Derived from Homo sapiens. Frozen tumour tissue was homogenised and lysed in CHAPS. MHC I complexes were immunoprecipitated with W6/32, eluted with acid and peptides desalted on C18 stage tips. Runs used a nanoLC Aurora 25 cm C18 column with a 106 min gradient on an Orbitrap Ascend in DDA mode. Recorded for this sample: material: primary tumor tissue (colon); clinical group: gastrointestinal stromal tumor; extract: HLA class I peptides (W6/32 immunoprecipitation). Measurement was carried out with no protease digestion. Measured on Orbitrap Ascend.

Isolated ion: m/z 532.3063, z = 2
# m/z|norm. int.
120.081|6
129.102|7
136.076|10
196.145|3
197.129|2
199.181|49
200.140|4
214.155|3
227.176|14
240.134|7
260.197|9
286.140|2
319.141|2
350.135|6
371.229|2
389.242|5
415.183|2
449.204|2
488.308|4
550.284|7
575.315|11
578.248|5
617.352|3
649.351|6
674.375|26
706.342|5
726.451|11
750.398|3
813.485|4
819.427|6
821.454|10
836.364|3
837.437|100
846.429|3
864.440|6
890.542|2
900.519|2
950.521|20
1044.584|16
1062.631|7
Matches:
1. ILYGEVEKL - 99%
Chemical formula: C50H82N10O15
Monoisotopic mass: 1062.5961 Da
Precursor mass error: +1.8 ppm
Explained intensity: 65%
Protein: Methionine adenosyltransferase 2 subunit beta (MAT2B, Q9NZL9)
Location: 184-192
Protein's organism: Homo sapiens
Measured neutral mass: 1062.598 Da
Order not shown by the fragments: K8-L9
Ions assigned:
  136.076 immonium Y
  199.181 a2
  227.176 b2
  260.197 y2
  286.140 internal-GEV
  350.135 internal-YGE
  371.229 y3-H2O
  389.242 y3
  415.183 internal-GEVE
  449.204 internal-YGEV
  488.308 y4
  617.352 y5
  674.375 y6
  819.427 y7-H2O
  837.437 y7
  950.521 y8